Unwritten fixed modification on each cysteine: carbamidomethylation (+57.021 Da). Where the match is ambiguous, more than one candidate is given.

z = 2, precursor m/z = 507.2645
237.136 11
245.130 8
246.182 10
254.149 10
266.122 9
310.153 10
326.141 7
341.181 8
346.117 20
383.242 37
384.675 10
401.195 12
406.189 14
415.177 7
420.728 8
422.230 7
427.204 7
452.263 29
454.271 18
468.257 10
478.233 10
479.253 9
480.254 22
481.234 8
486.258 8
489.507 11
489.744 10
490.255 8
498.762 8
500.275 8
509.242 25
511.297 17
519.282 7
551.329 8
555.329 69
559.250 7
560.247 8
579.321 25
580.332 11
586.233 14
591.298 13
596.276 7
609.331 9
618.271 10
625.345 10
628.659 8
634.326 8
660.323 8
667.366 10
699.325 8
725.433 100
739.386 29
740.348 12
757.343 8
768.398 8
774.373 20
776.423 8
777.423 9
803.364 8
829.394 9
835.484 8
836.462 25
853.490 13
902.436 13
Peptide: CQGITAHVK
Chance of being right: 99%
PTMs: only the fixed ones
Chemical formula: C42H72N14O13S
Monoisotopic mass: 1012.5124 Da
Precursor mass error: +2.0 ppm
Explained intensity: 36%
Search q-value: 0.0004
Stretches of unproven order: V8-K9
Ion assignments: 246.18: y2, 310.15: internal-TAH, 346.12: b3, 383.24: y3, 384.68: b7^2, 454.27: y4, 555.33: y5, 560.25: b5, 725.43: y7, 835.48: y8-18, 836.46: y8-17, 853.49: y8

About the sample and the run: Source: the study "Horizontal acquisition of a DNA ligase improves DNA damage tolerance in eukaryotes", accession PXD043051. Biological source: Adineta vaga. Sample conditions: material: whole animal soluble protein extract. Enzymatic digestion was performed using trypsin. The data come from timsTOF Pro.